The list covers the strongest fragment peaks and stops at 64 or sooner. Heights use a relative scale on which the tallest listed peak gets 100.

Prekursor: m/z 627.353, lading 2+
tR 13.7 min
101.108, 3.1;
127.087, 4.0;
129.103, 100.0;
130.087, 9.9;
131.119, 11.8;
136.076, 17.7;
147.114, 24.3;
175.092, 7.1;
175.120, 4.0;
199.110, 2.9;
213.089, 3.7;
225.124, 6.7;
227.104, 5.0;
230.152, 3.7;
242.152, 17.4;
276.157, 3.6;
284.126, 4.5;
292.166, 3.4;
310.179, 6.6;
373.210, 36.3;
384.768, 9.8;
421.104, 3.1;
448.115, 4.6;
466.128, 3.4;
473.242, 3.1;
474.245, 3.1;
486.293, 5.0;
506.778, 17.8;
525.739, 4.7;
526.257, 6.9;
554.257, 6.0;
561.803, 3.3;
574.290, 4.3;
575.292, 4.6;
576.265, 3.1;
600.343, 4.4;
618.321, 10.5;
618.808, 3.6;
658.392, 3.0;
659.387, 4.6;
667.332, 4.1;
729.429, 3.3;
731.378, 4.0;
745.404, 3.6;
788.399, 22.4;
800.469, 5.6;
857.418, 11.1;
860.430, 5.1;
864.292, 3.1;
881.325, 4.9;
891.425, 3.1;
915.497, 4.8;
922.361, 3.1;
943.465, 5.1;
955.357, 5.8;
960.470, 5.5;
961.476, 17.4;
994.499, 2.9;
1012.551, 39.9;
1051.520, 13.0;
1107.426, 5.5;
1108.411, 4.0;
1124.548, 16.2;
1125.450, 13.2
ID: IQPDAAQAIAQK, secure, 99%
Chemical formula: C54H92N16O18; Theoretical neutral mass: 1252.6776 Da; Explained intensity: 42%; Cleavages seen: 6 of 11; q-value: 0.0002; From protein: Propeptide PepSY amd peptidase M4 (DEACI_1129, A0A8S0XAY7); Neutral mass: 1252.691 Da; Order not fixed by the main ion series: I1-Q2, Q7-Q11
Assigned peaks:
101.108, 3.1 "immonium K";
127.087, 4.0 "unknown";
129.103, 100.0 "y1-H2O";
130.087, 9.9 "y1-NH3";
131.119, 11.8 "unknown";
136.076, 17.7 "unknown";
147.114, 24.3 "y1";
175.092, 7.1 "unknown";
175.120, 4.0 "unknown";
199.110, 2.9 "unknown";
213.089, 3.7 "unknown";
225.124, 6.7 "b2-NH3";
227.104, 5.0 "unknown";
230.152, 3.7 "unknown";
242.152, 17.4 "b2";
276.157, 3.6 "unknown";
284.126, 4.5 "int. PDA";
292.166, 3.4 "unknown";
310.179, 6.6 "unknown";
373.210, 36.3 "unknown";
384.768, 9.8 "unknown";
421.104, 3.1 "unknown";
448.115, 4.6 "unknown";
466.128, 3.4 "unknown";
473.242, 3.1 "unknown";
474.245, 3.1 "unknown";
486.293, 5.0 "unknown";
506.778, 17.8 "y10++";
525.739, 4.7 "unknown";
526.257, 6.9 "unknown";
554.257, 6.0 "int. PDAAQA";
561.803, 3.3 "y11-H2O++";
574.290, 4.3 "unknown";
575.292, 4.6 "unknown";
576.265, 3.1 "unknown";
600.343, 4.4 "unknown";
618.321, 10.5 "unknown";
618.808, 3.6 "unknown";
658.392, 3.0 "y6";
659.387, 4.6 "unknown";
667.332, 4.1 "unknown";
729.429, 3.3 "y7";
731.378, 4.0 "unknown";
745.404, 3.6 "unknown";
788.399, 22.4 "unknown";
800.469, 5.6 "y8";
857.418, 11.1 "unknown";
860.430, 5.1 "unknown";
864.292, 3.1 "unknown";
881.325, 4.9 "unknown";
891.425, 3.1 "unknown";
915.497, 4.8 "y9";
922.361, 3.1 "unknown";
943.465, 5.1 "unknown";
955.357, 5.8 "unknown";
960.470, 5.5 "unknown";
961.476, 17.4 "unknown";
994.499, 2.9 "unknown";
1012.551, 39.9 "y10";
1051.520, 13.0 "unknown";
1107.426, 5.5 "unknown";
1108.411, 4.0 "unknown";
1124.548, 16.2 "unknown";
1125.450, 13.2 "unknown"

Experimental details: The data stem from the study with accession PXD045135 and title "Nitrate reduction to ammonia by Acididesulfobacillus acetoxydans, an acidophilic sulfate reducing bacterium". The sample was sourced from Acididesulfobacillus acetoxydans. Sample details: strain: DSM 29876; material: cells; medium: anoxic basal medium with glycerol and yeast extract; time: mid-exponential phase; treatment: nitrate as electron acceptor (20 mM nitrate). Proteolysis: trypsin. Measured on Orbitrap Exploris 480 (HCD).